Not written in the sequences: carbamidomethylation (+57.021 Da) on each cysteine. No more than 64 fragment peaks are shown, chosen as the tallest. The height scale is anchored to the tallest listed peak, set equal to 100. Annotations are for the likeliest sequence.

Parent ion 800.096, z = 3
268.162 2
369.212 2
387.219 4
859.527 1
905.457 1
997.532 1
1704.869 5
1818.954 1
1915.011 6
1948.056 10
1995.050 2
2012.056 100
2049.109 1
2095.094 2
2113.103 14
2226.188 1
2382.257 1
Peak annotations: 2012.056 y17 | 2113.103 y18 | 1948.056 y17-CH4SO | 1915.011 y16 | 1704.869 y14 | 387.219 b4 | 268.162 b3-H2O | 2095.094 y18-H2O | 369.212 b4-H2O | 859.527 y7 | 2226.188 y19 | 2049.109 y18-CH4SO | 997.532 y17-H2O(2+)
Best match: ATITPPLPEEIETM(ox)TLEQLKK
Conf.: 0.90
Runners-up: nothing close
Mods: oxidation on M14
Intensity explained: 96%
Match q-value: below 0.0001
Precursor neutral mass: 2397.266 Da

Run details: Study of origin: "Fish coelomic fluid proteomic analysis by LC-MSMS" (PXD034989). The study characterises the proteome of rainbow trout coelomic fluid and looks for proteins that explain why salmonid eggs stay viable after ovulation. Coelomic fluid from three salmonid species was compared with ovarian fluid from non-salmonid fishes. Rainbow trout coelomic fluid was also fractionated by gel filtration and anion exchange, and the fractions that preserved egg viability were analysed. The enzyme used for digestion was trypsin. Analysis was carried out on timsTOF Pro.